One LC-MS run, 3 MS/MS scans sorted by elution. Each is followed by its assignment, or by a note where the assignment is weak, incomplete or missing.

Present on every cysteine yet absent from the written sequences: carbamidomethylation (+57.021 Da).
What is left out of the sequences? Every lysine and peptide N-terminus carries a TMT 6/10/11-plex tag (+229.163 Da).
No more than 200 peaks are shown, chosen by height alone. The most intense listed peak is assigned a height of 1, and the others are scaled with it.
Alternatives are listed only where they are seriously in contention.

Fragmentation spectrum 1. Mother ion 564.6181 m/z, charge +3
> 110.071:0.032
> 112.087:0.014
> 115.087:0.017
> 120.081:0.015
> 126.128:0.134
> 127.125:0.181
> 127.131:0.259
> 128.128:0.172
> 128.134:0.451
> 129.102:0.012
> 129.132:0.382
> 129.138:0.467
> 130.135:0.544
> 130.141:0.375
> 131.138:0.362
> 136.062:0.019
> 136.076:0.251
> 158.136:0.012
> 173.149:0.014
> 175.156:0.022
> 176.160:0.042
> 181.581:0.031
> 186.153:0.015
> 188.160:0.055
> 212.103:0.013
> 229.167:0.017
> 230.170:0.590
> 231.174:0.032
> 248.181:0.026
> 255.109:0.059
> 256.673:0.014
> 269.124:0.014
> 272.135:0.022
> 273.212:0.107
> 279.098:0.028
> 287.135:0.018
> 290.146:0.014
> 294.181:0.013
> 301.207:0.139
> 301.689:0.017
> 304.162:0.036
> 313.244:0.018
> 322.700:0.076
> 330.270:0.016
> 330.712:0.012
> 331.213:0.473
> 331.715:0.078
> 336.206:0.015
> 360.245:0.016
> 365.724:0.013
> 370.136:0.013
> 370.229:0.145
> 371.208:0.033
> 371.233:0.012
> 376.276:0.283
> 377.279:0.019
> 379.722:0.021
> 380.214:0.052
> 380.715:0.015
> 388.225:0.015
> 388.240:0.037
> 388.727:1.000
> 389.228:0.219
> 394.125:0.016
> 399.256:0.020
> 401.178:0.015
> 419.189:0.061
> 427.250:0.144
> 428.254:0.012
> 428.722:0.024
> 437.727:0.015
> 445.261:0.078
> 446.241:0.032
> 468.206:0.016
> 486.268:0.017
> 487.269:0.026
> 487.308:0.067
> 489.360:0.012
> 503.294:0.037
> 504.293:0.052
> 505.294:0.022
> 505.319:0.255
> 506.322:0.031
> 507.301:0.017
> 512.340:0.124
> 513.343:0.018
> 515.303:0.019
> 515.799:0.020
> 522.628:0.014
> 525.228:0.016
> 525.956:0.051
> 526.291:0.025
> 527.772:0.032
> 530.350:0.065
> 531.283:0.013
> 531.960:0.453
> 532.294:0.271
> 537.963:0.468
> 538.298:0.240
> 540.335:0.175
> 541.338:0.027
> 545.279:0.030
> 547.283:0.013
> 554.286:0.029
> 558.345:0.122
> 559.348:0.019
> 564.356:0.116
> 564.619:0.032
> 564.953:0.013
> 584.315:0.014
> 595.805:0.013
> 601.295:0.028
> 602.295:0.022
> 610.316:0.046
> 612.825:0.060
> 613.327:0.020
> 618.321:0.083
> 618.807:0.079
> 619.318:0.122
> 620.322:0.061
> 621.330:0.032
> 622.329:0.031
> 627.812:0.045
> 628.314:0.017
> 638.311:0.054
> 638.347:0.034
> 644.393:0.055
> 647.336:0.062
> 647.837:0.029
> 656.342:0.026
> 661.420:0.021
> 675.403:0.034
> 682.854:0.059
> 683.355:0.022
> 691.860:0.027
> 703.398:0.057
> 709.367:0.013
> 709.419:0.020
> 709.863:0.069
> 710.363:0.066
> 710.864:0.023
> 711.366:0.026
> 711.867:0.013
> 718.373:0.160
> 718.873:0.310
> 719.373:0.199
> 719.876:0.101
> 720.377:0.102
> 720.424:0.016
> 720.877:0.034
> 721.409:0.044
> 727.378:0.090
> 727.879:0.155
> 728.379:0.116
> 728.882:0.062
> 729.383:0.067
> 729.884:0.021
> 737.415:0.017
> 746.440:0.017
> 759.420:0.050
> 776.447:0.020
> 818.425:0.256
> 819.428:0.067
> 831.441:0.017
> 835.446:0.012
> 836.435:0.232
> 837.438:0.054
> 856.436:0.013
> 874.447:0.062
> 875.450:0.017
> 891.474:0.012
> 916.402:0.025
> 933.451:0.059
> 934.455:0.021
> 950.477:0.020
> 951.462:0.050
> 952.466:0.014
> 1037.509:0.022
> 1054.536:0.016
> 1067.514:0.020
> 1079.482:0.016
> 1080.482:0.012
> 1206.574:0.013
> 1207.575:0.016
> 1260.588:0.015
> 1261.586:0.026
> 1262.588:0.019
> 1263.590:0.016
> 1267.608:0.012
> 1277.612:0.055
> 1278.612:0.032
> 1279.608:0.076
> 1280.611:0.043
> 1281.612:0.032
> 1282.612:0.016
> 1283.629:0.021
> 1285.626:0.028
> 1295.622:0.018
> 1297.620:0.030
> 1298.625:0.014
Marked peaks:
* 388.73 = y4²⁺
* 230.17 = whole tag
* 130.14 = reporter ion
* 331.21 = y3²⁺
* 129.14 = reporter ion
* 531.96 = parent-H3PO4³⁺
* 128.13 = reporter ion
* 129.13 = reporter ion
* 130.14 = reporter ion
* 131.14 = reporter ion
* 376.28 = y1
* 532.29 = parent-H3PO4³⁺+i
* 127.13 = reporter ion
* 818.43 = b6-H3PO4
* 505.32 = y2
* 136.08 = immonium Y
* 389.23 = y4²⁺+i
* 127.13 = reporter ion
* 540.34 = b4-H3PO4
* 128.13 = reporter ion
* 370.23 = b2-H3PO4
* 427.25 = b3-H3PO4
* 301.21 = b1
* 126.13 = reporter ion
* 273.21 = a1
* 331.72 = y3²⁺+i
* 322.70 = y3-NH3²⁺
* 819.43 = b6-H3PO4+i
* 487.31 = y2-H2O
* 874.45 = y5-NH3
* 647.34 = y9-H3PO4²⁺
* 612.83 = y8²⁺
* 933.45 = b7-H3PO4
* 703.40 = b5-H3PO4
* 644.39 = y3-NH3
* 638.31 = b4
* 380.21 = y4-NH3²⁺
* 759.42 = y4-NH3
* 610.32 = a4
* 527.77 = y6²⁺
* 231.17 = whole tag+i
* 564.62 = parent³⁺
* 446.24 = y5²⁺
* 506.32 = y2+i
* 545.28 = b8-H3PO4²⁺
* 647.84 = y9-H3PO4²⁺+i
* 279.10 = int. YD
* 541.34 = b4-H3PO4+i
* 916.40 = b6
* 272.14 = int. DR
* 1037.51 = y6-NH3
* 934.46 = b7-H3PO4+i
* 661.42 = y3
* 379.72 = y4-H2O²⁺
* 613.33 = y8²⁺+i
* 776.45 = y4
* 377.28 = y1+i
* 875.45 = y5-NH3+i
* 1054.54 = y6
* 525.23 = b3
* 468.21 = b2
* 394.13 = int. YDD
* 380.72 = y4-NH3²⁺+i
* 437.73 = y5-NH3²⁺
* 401.18 = int. DRE
* 584.32 = y7²⁺
* 112.09 = immonium R-NH3
* 564.95 = parent³⁺+i
* 891.47 = y5
* 371.23 = b2-H3PO4+i
* 428.25 = b3-H3PO4+i
Putative IDs: {"AS[Phospho]GLYDDREK": "99%"}
Formula: C64[13C]8H117N16[15N]2O26P
Calculated mass: 1690.8333 Da
Intensity explained: 62%
Source protein: Chaperone binding protein, putative (PF3D7_1334200, A0A5K1K963)
Species: Plasmodium falciparum
Neutral mass: 1690.832 Da

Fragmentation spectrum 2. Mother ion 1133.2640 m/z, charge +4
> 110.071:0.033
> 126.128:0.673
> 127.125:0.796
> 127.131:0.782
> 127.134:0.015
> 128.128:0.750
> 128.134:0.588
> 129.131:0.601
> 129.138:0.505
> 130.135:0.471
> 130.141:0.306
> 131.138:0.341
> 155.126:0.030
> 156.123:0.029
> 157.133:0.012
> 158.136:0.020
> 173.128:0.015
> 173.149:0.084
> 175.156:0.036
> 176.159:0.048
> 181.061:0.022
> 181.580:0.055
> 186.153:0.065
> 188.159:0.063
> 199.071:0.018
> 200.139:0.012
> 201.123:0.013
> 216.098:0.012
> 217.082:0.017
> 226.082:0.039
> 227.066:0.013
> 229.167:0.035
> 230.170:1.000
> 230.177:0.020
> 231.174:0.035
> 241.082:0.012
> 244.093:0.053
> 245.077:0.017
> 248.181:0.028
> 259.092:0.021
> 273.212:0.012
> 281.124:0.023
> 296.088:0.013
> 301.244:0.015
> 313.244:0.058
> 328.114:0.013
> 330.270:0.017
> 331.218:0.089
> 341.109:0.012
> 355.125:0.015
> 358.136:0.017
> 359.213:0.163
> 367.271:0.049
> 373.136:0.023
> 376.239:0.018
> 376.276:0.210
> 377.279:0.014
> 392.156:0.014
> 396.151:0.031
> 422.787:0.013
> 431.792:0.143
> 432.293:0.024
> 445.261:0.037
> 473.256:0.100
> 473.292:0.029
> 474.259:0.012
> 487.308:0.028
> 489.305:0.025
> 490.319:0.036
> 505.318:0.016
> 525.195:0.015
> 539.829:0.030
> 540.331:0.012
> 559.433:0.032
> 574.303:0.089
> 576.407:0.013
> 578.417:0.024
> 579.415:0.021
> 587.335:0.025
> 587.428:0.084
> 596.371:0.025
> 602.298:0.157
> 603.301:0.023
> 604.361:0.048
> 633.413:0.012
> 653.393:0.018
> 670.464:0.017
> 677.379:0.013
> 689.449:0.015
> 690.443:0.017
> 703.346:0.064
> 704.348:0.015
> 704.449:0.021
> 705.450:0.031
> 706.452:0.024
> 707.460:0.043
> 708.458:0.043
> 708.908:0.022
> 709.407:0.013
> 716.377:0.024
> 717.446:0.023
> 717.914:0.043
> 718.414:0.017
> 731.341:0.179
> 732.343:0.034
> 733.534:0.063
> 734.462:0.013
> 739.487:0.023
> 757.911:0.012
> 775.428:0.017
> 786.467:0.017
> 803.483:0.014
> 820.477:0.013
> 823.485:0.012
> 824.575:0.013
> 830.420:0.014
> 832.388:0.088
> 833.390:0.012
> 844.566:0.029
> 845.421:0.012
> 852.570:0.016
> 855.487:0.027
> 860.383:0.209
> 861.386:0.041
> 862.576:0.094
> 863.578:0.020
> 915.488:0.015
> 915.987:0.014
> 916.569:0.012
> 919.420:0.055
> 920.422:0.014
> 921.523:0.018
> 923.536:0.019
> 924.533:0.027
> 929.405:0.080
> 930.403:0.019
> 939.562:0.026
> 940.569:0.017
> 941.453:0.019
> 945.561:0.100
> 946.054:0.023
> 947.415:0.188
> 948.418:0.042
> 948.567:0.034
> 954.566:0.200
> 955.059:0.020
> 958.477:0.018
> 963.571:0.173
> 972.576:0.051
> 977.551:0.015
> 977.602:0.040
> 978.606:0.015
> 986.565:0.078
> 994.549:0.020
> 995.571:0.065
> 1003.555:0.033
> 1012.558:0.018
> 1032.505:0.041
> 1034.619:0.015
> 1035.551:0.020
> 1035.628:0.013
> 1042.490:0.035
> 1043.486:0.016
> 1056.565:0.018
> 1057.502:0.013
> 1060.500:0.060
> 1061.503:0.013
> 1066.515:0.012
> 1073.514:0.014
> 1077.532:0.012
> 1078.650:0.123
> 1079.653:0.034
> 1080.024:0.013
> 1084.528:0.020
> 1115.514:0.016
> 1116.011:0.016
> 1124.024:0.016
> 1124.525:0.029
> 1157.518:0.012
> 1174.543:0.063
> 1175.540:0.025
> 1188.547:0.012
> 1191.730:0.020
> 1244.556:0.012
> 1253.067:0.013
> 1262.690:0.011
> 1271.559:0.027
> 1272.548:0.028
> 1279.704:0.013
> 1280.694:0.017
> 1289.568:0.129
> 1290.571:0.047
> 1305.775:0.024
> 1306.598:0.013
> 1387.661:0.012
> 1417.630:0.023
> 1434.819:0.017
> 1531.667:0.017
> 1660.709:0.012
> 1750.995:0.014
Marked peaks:
* 230.17 = whole tag
* 127.13 = reporter ion
* 127.13 = reporter ion
* 128.13 = reporter ion
* 126.13 = reporter ion
* 129.13 = reporter ion
* 128.13 = reporter ion
* 129.14 = reporter ion
* 130.14 = reporter ion
* 131.14 = reporter ion
* 130.14 = reporter ion
* 376.28 = y1
* 860.38 = b5
* 947.42 = b6
* 731.34 = b4
* 359.21 = b1
* 602.30 = b3
* 431.79 = y3²⁺
* 1289.57 = b9
* 1078.65 = y5
* 473.26 = b2
* 862.58 = y3
* 331.22 = a1
* 574.30 = a3
* 832.39 = a5
* 929.41 = b6-H2O
* 703.35 = a4
* 1174.54 = b8
* 733.53 = y2
* 1060.50 = b7
* 919.42 = a6
* 244.09 = int. NE
* 367.27 = y2²⁺
* 1290.57 = b9+i
* 717.91 = y8²⁺
* 948.42 = b6+i
* 861.39 = b5+i
* 1032.51 = a7
* 977.60 = y4
* 226.08 = int. NE-H2O
* 445.26 = a2
* 1042.49 = b7-H2O
* 231.17 = whole tag+i
* 732.34 = b4+i
* 1079.65 = y5+i
* 539.83 = y5²⁺
* 1124.53 = b15²⁺+i
* 844.57 = y3-H2O
* 473.29 = int. KD
* 487.31 = int. EK
* 1272.55 = b9-NH3
* 1271.56 = b9-H2O
* 596.37 = y6²⁺
* 587.34 = int. NKD
* 1175.54 = b8+i
* 489.31 = y4²⁺
* 1305.78 = y7
* 716.38 = int. ENKD
* 432.29 = y3²⁺+i
* 1417.63 = b10
* 373.14 = int. NEE
* 603.30 = b3+i
* 708.91 = y8-H2O²⁺
* 259.09 = int. EE
* 863.58 = y3+i
* 1191.73 = y6
* 930.40 = b6-H2O+i
* 653.39 = y7²⁺
* 199.07 = int. ES-H2O
* 217.08 = int. ES
* 1531.67 = b11
* 1434.82 = y8
* 775.43 = y9²⁺
* 718.41 = y8²⁺+i
* 358.14 = int. NDQ
* 245.08 = int. DE
* 1043.49 = b7-H2O+i
* 1116.01 = b15-NH3²⁺+i
* 1124.02 = b15²⁺
* 1115.51 = b15-NH3²⁺
* 355.13 = int. NEE-H2O
* 173.13 = int. SL-CO
* 704.35 = a4+i
* 978.61 = y4+i
* 127.13 = reporter ion
* 920.42 = a6+i
* 377.28 = y1+i
* 422.79 = y3-H2O²⁺
* 709.41 = y8-H2O²⁺+i
* 1253.07 = b17²⁺
* 1057.50 = b14-H2O²⁺
* 201.12 = int. SL
* 227.07 = int. DE-H2O
* 1061.50 = b7+i
* 1188.55 = b16²⁺
* 1660.71 = b12
* 474.26 = b2+i
* 1157.52 = y22³⁺
* 216.10 = int. NE-CO
* 833.39 = a5+i
* 540.33 = y5²⁺+i
* 241.08 = int. EE-H2O
* 1066.52 = b14²⁺
* 1244.56 = b17-NH3²⁺
Putative IDs: {"ENEEESLNDQNENKDEET[Phospho]S[Phospho]QDENITDEKK": "99%"}
Formula: C167[13C]16H295N43[15N]4O81P2
Calculated mass: 4529.0303 Da
Intensity explained: 80%
Source protein: RNA lariat debranching enzyme, putative (PF3D7_1340600, A0A5K1K8J0)
Species: Plasmodium falciparum
Neutral mass: 4529.027 Da

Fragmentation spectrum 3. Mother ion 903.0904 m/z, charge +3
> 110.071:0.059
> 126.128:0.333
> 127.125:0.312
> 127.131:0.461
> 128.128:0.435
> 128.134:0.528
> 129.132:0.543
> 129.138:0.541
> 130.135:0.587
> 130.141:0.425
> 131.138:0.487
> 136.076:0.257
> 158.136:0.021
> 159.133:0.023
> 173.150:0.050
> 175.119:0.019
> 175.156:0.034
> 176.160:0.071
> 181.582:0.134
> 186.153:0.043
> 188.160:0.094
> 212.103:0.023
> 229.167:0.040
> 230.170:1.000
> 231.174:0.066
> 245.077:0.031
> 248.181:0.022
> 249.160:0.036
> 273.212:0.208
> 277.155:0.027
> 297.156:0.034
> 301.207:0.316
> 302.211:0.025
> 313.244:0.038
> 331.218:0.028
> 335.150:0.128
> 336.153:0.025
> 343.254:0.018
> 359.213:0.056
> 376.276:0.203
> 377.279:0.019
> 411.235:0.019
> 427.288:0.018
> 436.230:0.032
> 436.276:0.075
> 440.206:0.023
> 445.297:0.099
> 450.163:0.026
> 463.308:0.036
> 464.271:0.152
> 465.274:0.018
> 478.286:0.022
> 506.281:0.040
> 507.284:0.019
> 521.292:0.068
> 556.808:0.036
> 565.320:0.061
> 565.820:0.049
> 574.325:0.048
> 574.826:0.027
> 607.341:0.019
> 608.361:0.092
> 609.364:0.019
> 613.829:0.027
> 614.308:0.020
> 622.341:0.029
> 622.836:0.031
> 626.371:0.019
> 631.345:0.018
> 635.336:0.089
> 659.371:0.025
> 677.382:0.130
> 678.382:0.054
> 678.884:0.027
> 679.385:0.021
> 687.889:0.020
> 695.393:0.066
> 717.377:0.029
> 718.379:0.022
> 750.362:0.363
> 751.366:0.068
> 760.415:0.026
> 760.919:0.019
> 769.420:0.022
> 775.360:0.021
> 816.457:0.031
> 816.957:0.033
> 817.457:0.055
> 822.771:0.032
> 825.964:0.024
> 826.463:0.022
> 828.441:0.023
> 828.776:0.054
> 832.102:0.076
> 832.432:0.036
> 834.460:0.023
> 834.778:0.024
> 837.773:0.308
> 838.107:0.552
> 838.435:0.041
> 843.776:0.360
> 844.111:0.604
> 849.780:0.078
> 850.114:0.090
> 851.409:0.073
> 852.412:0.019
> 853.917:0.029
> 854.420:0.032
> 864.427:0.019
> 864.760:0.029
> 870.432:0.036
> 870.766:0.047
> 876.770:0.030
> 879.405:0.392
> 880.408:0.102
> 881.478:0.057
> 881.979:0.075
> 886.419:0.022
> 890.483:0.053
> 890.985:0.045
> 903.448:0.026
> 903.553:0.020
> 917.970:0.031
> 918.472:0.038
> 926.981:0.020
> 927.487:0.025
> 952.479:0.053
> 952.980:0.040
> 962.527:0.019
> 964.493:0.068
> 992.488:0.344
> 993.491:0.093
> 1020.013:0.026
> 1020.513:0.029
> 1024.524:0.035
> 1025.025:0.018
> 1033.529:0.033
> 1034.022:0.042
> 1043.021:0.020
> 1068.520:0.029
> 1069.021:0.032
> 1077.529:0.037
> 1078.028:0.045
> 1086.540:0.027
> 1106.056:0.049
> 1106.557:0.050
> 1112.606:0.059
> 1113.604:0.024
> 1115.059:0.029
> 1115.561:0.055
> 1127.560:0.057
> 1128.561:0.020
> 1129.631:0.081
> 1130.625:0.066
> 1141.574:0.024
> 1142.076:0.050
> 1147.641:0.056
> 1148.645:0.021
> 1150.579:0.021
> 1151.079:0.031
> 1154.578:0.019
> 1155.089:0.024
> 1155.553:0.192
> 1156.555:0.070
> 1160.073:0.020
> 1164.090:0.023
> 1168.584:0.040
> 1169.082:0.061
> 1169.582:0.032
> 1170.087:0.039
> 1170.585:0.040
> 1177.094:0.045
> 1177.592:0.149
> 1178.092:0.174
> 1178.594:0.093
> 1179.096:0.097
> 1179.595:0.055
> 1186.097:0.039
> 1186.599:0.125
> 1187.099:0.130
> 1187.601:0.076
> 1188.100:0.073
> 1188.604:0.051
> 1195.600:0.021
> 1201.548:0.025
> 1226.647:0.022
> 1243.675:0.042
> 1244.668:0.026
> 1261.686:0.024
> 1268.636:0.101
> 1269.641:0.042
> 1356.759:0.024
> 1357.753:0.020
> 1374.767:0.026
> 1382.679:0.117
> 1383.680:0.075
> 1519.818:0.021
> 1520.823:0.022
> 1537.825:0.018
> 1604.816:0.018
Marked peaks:
* 230.17 = whole tag
* 130.14 = reporter ion
* 129.13 = reporter ion
* 129.14 = reporter ion
* 128.13 = reporter ion
* 131.14 = reporter ion
* 127.13 = reporter ion
* 128.13 = reporter ion
* 130.14 = reporter ion
* 879.41 = b6
* 750.36 = b5
* 992.49 = b7
* 126.13 = reporter ion
* 301.21 = b1
* 127.13 = reporter ion
* 136.08 = immonium Y
* 273.21 = a1
* 376.28 = y1
* 464.27 = b2
* 880.41 = b6+i
* 445.30 = y2-H2O
* 993.49 = b7+i
* 608.36 = y3-H2O
* 635.34 = b4
* 436.28 = a2
* 851.41 = a6
* 751.37 = b5+i
* 521.29 = b3
* 964.49 = a7
* 231.17 = whole tag+i
* 695.39 = y4-H3PO4
* 1147.64 = y8-H3PO4
* 574.33 = y8-H3PO4²⁺
* 870.77 = parent-H3PO4³⁺+i
* 1077.53 = y6
* 870.43 = parent-H3PO4³⁺
* 463.31 = y2
* 297.16 = int. PAQ
* 574.83 = y8-H3PO4²⁺+i
* 450.16 = int. YGND
* 1374.77 = y10-H3PO4
* 302.21 = b1+i
* 1261.69 = y9-H3PO4
* 1148.65 = y8-H3PO4+i
* 775.36 = y4-H2O
* 614.31 = y8-H2O²⁺
* 687.89 = y10-H3PO4²⁺
* 609.36 = y3-H2O+i
* 852.41 = a6+i
* 626.37 = y3
* 607.34 = a4
* 377.28 = y1+i
* 631.35 = y9-H3PO4²⁺
* 465.27 = b2+i
Putative IDs: {"AYGNDELY[Phospho]LNPAQRS[Phospho]YSK": "50%", "AYGNDELY[Phospho]LNPAQRSYS[Phospho]K": "40%", "AYGNDELYLNPAQRS[Phospho]YS[Phospho]K": "5%"}
The doubt is over which residue is modified.
Source protein: Major facilitator superfamily-related transporter, putative (PF3D7_0614300, C6KSY4)
Species: Plasmodium falciparum
Neutral mass: 2706.249 Da

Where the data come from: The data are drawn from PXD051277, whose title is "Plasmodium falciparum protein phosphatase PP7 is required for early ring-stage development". The sample was taken from Plasmodium falciparum 3D7. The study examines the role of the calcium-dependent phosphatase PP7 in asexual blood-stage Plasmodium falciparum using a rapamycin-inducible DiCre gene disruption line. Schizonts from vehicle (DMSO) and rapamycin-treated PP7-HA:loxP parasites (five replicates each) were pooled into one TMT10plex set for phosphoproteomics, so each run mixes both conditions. The sample: strain: 3D7 DiCre PP7-HA:loxP; material: schizonts (saponin-lysed parasite pellet); medium: RPMI 1640 with Albumax II in human erythrocytes; extract: SMOAC phosphopeptide enrichment, basic reversed-phase fractionation; tmt channels: vehicle (DMSO) vs rapamycin-induced PP7 disruption, 5 each; fraction: fraction 4. Enzyme used for proteolysis: trypsin. Data were collected with HCD fragmentation on Orbitrap Eclipse.